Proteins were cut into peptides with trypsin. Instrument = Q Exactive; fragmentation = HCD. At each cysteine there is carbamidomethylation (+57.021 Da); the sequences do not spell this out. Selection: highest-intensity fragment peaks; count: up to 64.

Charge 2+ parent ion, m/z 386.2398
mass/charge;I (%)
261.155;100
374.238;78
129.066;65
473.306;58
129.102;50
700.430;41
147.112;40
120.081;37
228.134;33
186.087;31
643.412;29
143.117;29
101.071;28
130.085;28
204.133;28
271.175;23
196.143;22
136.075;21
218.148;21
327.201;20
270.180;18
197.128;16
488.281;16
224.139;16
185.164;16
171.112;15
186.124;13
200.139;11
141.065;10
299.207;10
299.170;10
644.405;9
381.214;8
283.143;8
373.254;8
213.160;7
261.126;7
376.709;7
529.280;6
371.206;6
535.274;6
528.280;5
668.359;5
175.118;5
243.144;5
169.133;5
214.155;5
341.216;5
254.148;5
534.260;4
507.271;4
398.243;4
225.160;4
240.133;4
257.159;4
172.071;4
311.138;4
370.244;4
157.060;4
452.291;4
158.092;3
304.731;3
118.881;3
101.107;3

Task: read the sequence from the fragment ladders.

Precursor: m/z 386.2398; charge: 2+; neutral mass: 770.465 Da.

y series read C-terminus first; origin at water plus a proton (19.018):
y1 147.112: +128.094 = K
y2 204.133: +57.021 = G
y3 261.155: +57.022 = G
y4 374.238: +113.083 = L/I
y5 473.306: +99.068 = V
y7 643.412: +170.106 = a gap that fits A + V, or G + L/I (order open)
y8 700.430: +57.018 = G
The whole peptide (MH+) lies 71.04 above the last y ion, matching A

The b series is read from the N-terminus and starts from a proton (1.007):
b? 129.066: +128.059 = a gap that fits Q, or A + G (order open)
b? 186.087: +57.021 = G
b? 299.170: +113.083 = L/I

AGGLVLGGK, calculated mass 770.465 Da, is the peptide that was matched. The ladders do not distinguish L from I.

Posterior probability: 0.99
Assigned peaks:
- 101.07: a2
- 101.11: Imm-K
- 129.07: b2
- 129.10: y1-H2O
- 130.09: y1-NH3
- 143.12: int. GL-CO
- 147.11: y1
- 158.09: a3
- 171.11: int. GL
- 185.16: int. LV-CO
- 186.09: b3
- 186.12: y2-H2O
- 204.13: y2
- 213.16: int. LV
- 228.13: int. GGL
- 243.14: y3-H2O
- 261.16: y3
- 270.18: int. GLV
- 271.18: a4
- 299.17: b4
- 327.20: int. GGLV
- 374.24: y4
- 473.31: y5
- 643.41: y7
- 700.43: y8